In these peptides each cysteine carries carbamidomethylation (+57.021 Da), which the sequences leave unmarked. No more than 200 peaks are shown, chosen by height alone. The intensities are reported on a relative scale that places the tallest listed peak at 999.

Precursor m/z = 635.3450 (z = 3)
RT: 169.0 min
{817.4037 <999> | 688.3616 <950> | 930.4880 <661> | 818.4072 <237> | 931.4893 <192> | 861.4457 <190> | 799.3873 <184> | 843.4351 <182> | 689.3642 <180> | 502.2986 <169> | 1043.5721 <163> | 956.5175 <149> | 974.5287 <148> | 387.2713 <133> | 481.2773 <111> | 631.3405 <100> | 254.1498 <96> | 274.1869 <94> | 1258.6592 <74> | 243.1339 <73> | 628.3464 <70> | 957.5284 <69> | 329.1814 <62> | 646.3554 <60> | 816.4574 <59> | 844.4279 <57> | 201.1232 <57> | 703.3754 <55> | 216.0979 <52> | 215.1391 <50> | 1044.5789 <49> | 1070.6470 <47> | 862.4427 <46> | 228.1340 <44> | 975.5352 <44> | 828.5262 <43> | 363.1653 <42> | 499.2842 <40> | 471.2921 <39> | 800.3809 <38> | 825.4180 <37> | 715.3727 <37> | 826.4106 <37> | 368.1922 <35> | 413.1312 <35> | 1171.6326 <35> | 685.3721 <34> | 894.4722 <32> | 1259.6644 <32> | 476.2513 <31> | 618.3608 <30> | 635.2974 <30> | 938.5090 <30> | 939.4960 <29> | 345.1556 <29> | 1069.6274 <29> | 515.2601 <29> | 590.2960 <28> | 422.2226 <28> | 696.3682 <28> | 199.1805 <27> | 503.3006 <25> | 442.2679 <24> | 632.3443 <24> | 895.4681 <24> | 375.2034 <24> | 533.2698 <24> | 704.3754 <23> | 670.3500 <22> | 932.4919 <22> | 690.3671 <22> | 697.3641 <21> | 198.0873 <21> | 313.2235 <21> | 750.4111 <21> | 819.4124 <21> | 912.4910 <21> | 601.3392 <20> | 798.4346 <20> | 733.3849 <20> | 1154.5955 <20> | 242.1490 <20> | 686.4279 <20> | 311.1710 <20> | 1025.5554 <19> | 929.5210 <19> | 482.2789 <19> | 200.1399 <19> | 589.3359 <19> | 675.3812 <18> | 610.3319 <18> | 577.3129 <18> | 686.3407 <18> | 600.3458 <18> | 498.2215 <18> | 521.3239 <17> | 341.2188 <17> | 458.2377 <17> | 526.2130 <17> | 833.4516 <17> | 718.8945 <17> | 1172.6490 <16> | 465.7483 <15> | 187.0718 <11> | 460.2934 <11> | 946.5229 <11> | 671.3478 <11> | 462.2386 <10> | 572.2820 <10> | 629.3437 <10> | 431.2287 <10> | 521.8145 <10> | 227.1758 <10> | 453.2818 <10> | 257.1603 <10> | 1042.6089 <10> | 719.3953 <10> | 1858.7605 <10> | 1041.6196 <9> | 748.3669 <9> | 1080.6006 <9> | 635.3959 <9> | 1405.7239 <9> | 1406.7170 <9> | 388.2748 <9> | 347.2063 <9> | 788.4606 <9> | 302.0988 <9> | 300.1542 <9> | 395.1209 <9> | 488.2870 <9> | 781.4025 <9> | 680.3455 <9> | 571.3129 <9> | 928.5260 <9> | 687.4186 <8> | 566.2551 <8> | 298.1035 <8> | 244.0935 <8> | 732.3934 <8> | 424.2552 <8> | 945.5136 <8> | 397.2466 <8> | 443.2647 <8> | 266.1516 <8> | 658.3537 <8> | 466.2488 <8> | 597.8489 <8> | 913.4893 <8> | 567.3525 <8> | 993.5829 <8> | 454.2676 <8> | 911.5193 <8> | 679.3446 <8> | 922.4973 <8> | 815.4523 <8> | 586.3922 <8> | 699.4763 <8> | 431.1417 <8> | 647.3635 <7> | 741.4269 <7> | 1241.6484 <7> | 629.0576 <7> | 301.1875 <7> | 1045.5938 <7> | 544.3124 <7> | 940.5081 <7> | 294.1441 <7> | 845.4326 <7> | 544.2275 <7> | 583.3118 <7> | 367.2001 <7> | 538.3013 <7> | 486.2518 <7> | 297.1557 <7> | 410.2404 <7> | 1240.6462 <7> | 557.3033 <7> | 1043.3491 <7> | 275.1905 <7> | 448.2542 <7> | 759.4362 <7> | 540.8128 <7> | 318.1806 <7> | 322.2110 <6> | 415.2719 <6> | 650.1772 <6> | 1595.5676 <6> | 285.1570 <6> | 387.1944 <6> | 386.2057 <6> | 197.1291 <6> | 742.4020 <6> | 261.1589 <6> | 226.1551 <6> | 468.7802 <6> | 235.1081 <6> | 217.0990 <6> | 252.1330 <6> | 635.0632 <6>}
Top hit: GTLGGLFSQILQ(deam)GEDIVR, probability 0.99
Molecular formula: C84H138N22O28; Explained intensity: 80%
Peaks accounted for: 274.1869 (y2) | 387.2713 (y3) | 502.2986 (y4) | 631.3405 (y5) | 688.3616 (y6) | 817.4037 (y7) | 930.4880 (y8) | 465.7483 (y8++) | 1043.5721 (y9) | 1171.6326 (y10) | 1258.6592 (y11) | 1405.7239 (y12) | 703.3754 (y12++) | 329.1814 (b4) | 386.2057 (b5) | 499.2842 (b6) | 646.3554 (b7) | 733.3849 (b8) | 861.4457 (b9) | 974.5287 (b10) | 257.1603 (y2-NH3) | 670.3500 (y6-H2O) | 799.3873 (y7-H2O) | 800.3809 (y7-NH3) | 1025.5554 (y9-H2O) | 1154.5955 (y10-NH3) | 577.3129 (y10-H2O++) | 1240.6462 (y11-H2O) | 254.1498 (b3-H2O) | 311.1710 (b4-H2O) | 368.1922 (b5-H2O) | 481.2773 (b6-H2O) | 628.3464 (b7-H2O) | 715.3727 (b8-H2O) | 843.4351 (b9-H2O) | 956.5175 (b10-H2O) | 301.1875 (a4) | 471.2921 (a6) | 618.3608 (a7) | 833.4516 (a9) | 187.0718 (Q(deam)G internal) | 197.1291 (TL-H2O internal) | 198.0873 (SQ-H2O internal) | 199.1805 (IL-CO internal) | 215.1391 (TL internal) | 216.0979 (SQ internal) | 217.0990 (FS-H2O internal) | 227.1758 (IL internal) | 228.1340 (LGG internal) | 235.1081 (FS internal) | 242.1490 (QI internal) | 243.1339 (LQ(deam) internal) | 261.1589 (LF internal) | 300.1542 (LQ(deam)G internal) | 302.0988 (GED internal) | 318.1806 (GLF internal) | 341.2188 (LGGL internal) | 345.1556 (FSQ-H2O internal) | 363.1653 (FSQ internal) | 375.2034 (GGLF internal) | 431.1417 (Q(deam)GED internal) | 442.2679 (SQIL internal) | 476.2513 (LFSQ internal) | 275.1905 (y2 isotope) | 388.2748 (y3 isotope) | 466.2488 (y8++ isotope) | 482.2789 (b6-H2O isotope) | 503.3006 (y4 isotope) | 632.3443 (y5 isotope) | 647.3635 (b7 isotope) | 671.3478 (y6-H2O isotope) | 689.3642 (y6 isotope) | 690.3671 (y6 2nd isotope) | 818.4072 (y7 isotope) | 819.4124 (y7 2nd isotope) | 862.4427 (b9 isotope) | 931.4893 (y8 isotope) | 932.4919 (y8 2nd isotope) | 957.5284 (b10-H2O isotope) | 975.5352 (b10 isotope) | 1044.5789 (y9 isotope) | 1241.6484 (y11-H2O isotope) | 1259.6644 (y11 isotope) | 1406.7170 (y12 isotope)

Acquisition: Sample origin: Homo sapiens. The sample: run type: fraction series; material: cell lysate tryptic digest; method: 2D SCX-RP UHPLC-MS/MS, long gradients; fraction: SCX 20 mM salt step. Digested with trypsin. MS/MS fragmentation: HCD.